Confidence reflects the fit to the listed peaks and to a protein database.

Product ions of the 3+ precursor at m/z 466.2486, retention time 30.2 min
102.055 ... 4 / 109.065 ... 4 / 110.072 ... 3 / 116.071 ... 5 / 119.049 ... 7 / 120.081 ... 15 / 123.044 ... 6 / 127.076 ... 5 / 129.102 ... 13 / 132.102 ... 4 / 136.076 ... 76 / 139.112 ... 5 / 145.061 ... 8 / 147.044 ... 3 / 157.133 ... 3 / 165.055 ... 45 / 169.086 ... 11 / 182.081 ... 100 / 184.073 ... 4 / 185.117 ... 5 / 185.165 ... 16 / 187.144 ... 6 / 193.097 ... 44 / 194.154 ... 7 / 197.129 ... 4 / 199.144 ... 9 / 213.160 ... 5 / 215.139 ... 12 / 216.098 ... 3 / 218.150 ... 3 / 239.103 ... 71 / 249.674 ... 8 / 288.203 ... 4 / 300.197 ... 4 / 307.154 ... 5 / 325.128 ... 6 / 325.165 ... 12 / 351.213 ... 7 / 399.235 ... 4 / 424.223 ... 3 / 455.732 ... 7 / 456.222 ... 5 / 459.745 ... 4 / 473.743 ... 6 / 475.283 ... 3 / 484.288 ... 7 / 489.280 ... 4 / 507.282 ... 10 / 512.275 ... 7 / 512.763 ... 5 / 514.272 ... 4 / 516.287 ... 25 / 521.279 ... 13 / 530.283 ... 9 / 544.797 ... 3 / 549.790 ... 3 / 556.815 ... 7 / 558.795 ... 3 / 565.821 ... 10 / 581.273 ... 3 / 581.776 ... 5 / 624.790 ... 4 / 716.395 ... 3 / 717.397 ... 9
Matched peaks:
m/z 102.055: a1
m/z 136.076: Y immonium
m/z 182.081: y1
m/z 185.165: internal-LV-CO
m/z 213.160: internal-LV
m/z 215.139: a2
m/z 216.098: internal-NT
m/z 239.103: y2
m/z 399.235: b3
m/z 473.743: b8^2+
m/z 521.279: b9-H2O^2+
m/z 530.283: b9^2+
Sequence: ELRKGM[Oxidation]NTLVGY (0.90)
Chemical formula: C60H101N17O19S; Error: +4.2 ppm; Share of listed intensity explained: 44%; Protein's organism: Mus musculus; Observed mass: 1395.724 Da; Order not fixed by the main ion series: E1-R3, K4-T8

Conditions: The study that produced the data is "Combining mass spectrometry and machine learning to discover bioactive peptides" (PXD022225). The sample analysed here came from Mus musculus. Proteolytic digestion was not part of the sample preparation. For these spectra the fragmentation method was HCD.